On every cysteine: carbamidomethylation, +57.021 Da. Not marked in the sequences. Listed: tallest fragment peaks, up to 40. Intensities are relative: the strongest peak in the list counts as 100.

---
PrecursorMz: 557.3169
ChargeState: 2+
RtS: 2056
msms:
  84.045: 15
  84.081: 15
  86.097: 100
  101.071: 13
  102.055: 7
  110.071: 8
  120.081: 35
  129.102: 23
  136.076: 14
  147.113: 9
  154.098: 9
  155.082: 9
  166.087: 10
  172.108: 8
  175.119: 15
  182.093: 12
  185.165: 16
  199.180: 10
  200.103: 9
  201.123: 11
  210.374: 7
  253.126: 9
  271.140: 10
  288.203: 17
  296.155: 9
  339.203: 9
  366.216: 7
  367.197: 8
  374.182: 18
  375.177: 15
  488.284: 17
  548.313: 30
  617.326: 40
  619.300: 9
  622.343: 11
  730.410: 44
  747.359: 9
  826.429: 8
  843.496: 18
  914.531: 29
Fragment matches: y1 at 175.119, y2 at 288.203, y4 at 488.284, y5 at 617.326, y6 at 730.410, y7 at 843.496, y8 at 914.531, b2 at 200.103, b3 at 271.140, b8 at 826.429, b2-H2O at 182.093, b4-H2O at 366.216, b4-NH3 at 367.197, a1 at 101.071, a2 at 172.108, prec-H2O^2 at 548.313, E-H2O immonium at 84.045, L/I immonium at 86.097, E immonium at 102.055
Proposed peptides:
1) QAALLEAELR, probability 99%
Modifications: none
Formula: C48H84N14O16
Monoisotopic mass: 1112.6190 Da
Explained intensity: 61%
Bonds covered: 7 of 9
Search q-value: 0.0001
Species: Toxoplasma gondii
Observed mass: 1112.619 Da

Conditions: Material from Toxoplasma gondii GT1 was analysed. Sample conditions: material: tachyzoites. Cleaved with trypsin. MS used: Q Exactive.